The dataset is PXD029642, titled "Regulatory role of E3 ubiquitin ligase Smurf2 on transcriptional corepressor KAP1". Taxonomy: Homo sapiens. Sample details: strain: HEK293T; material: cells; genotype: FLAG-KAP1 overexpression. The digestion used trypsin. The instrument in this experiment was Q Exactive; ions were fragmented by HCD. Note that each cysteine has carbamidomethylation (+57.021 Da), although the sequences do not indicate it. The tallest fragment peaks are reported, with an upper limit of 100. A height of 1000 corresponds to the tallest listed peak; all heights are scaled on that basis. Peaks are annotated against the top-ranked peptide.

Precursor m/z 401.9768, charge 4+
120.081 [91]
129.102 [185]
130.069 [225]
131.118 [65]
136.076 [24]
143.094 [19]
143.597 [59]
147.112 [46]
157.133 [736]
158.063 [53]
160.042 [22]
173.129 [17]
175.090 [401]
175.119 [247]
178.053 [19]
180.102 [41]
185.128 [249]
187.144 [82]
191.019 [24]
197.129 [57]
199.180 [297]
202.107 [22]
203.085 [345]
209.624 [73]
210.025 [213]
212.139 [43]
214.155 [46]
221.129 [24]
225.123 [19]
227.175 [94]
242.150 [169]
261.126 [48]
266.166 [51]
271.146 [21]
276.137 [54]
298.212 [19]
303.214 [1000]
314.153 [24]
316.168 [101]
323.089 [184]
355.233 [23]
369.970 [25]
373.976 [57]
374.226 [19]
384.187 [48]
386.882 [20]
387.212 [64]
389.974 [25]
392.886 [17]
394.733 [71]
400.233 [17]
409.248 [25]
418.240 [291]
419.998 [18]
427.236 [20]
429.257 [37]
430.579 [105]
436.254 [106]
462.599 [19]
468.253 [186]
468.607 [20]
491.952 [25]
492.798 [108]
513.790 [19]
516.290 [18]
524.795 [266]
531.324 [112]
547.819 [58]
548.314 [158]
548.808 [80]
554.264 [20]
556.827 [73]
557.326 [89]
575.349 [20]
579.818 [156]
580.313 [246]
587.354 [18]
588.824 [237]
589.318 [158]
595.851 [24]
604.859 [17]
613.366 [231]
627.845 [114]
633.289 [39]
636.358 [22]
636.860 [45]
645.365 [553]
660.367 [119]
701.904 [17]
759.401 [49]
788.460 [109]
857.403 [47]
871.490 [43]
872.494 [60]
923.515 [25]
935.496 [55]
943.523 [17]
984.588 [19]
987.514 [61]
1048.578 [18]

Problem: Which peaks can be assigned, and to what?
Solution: 175.119 -> y(1) +R, 303.214 -> y(2) +K, 418.240 -> y(3) +N[+0.9840], 209.624 -> y(3)^2, 531.324 -> y(4) +L, 266.166 -> y(4)^2, 660.367 -> y(5) +E, 788.460 -> y(6) +K, 394.733 -> y(6)^2, 935.496 -> y(7) +M[+15.9949], 468.253 -> y(7)^2, 1048.578 -> y(8) +I, 524.795 -> y(8)^2, 588.824 -> y(9)^2 +Q, 392.886 -> y(9)^3, 645.365 -> y(10)^2 +L, 430.579 -> y(10)^3, 701.904 -> y(11)^2 +I, 491.952 -> y(12)^3 +A, 203.085 -> b(2) +MA, 316.168 -> b(3) +I, 429.257 -> b(4) +L, 143.597 -> y(2)-17^2, 400.233 -> y(3)-18, 436.254 -> y(7)-64^2, 984.588 -> y(8)-64, 492.798 -> y(8)-64^2, 556.827 -> y(9)-64^2, 579.818 -> y(9)-18^2, 580.313 -> y(9)-17^2, 613.366 -> y(10)-64^2, 636.358 -> y(10)-18^2, 175.090 -> a(2), 157.133 -> AI-28 internal, 185.128 -> AI internal, 199.180 -> IL-28 internal, 214.155 -> LQ-28 internal, 227.175 -> IL internal, 242.150 -> LQ internal, 261.126 -> IM[+15.9949] internal, 276.137 -> M[+15.9949]K internal, 298.212 -> AIL internal, 355.233 -> ILQ internal, 557.326 -> y(9)-64^2+i

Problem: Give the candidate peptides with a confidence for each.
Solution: MAILQIM[+15.9949]KELN[+0.9840]KR
Conf.: very strong

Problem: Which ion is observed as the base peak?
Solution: Ion: y(2). m/z: 303.214. Corresponds to the last 2 residues (KR), charge 1+.

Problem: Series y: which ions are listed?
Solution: y1, y2, y3, y4, y5, y6, y7, y8, y9, y10, y11 and y12.